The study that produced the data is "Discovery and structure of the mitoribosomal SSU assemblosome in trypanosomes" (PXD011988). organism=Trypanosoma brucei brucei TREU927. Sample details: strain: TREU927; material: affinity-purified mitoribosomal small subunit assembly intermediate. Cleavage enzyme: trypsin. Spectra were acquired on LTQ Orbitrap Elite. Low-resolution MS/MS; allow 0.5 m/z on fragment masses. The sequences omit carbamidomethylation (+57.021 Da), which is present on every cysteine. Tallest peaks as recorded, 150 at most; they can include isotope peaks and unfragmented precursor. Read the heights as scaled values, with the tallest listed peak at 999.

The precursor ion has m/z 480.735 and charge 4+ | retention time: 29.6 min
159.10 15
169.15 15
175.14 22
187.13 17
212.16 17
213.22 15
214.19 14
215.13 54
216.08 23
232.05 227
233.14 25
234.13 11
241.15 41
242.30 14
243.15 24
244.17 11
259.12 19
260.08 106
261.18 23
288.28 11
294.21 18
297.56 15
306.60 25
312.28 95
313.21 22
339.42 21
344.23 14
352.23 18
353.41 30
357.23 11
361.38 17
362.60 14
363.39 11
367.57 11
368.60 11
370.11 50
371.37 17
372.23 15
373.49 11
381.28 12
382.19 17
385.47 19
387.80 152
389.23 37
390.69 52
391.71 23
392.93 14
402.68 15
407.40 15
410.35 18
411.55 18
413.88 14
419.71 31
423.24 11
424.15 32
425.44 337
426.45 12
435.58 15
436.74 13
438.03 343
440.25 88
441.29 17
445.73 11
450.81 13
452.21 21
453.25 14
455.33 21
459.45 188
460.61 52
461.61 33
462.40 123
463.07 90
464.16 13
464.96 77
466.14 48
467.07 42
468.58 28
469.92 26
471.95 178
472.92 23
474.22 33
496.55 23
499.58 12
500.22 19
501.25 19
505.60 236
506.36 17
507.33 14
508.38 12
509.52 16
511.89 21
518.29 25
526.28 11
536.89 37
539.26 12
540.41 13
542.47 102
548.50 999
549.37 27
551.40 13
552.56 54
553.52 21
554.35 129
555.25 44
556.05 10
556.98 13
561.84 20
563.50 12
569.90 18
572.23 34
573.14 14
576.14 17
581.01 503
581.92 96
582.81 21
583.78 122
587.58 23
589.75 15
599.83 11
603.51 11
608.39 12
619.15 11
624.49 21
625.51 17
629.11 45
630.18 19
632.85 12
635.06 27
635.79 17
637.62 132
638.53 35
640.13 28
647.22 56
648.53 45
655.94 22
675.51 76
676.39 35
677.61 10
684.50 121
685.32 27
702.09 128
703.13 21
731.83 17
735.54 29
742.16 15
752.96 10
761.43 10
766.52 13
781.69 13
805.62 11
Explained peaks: [(175.14, "y1"), (312.28, "y2"), (440.25, "y3"), (624.49, "y5"), (459.45, "y8 2+"), (581.01, "y10 2+"), (387.80, "y10 3+"), (637.62, "y11 2+"), (425.44, "y11 3+"), (702.09, "y12 2+"), (554.35, "y14 3+"), (260.08, "b2"), (389.23, "b3"), (518.29, "b4"), (647.22, "b5"), (684.50, "b12 2+"), (548.50, "y14-H2O 3+"), (232.05, "a2"), (441.29, "y3 isotope")]
Possible sequences:
- CVEEELGWHGVALQHR - 99%
Mods: only the fixed ones
Calculated mass: 1918.9108 Da
Observed mass: 1918.911 Da
Residues the ladder does not order: C1-V2, G7-W8, H9-V11